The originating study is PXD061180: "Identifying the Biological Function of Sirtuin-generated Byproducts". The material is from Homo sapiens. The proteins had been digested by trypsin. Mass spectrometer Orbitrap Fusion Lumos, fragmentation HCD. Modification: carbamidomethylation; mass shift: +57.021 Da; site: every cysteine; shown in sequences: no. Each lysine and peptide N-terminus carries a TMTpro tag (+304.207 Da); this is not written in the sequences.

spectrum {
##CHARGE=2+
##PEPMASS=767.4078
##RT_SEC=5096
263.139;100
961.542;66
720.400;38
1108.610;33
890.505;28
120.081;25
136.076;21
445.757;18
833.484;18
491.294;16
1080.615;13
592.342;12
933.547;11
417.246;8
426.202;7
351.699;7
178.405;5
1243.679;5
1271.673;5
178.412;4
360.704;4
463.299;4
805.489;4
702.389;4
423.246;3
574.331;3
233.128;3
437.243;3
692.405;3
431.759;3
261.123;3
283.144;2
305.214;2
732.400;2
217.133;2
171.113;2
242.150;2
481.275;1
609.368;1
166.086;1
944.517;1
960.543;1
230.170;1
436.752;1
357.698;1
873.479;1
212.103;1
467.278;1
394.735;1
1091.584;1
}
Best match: WTQLGAFYPF, 99%
Molecular formula: C71[13C]7H105N13[15N]2O17
Monoisotopic mass: 1532.7988 Da
Precursor mass error: +1.4 ppm
Matched intensity: 85%
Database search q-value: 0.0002
Source protein: Lysosomal alpha-glucosidase (GAA, P10253)
Taxon: Homo sapiens
Observed mass: 1532.801 Da
Termini: one end was not made by the enzyme
Residues the ladder does not order: none
Annotated peaks:
- 120.081: imm F
- 136.076: imm Y
- 166.086: y1
- 171.113: internal LG
- 233.128: internal YP-CO
- 242.150: internal QL
- 261.123: internal YP
- 263.139: y2
- 305.214: tag ion
- 426.202: y3
- 463.299: a1
- 491.294: b1
- 574.331: b2-H2O
- 592.342: b2
- 692.405: a3
- 702.389: b3-H2O
- 720.400: b3
- 805.489: a4
- 833.484: b4
- 873.479: b5-NH3
- 890.505: b5
- 933.547: a6
- 944.517: b6-NH3
- 961.542: b6
- 1080.615: a7
- 1091.584: b7-NH3
- 1108.610: b7
- 1243.679: a8
- 1271.673: b8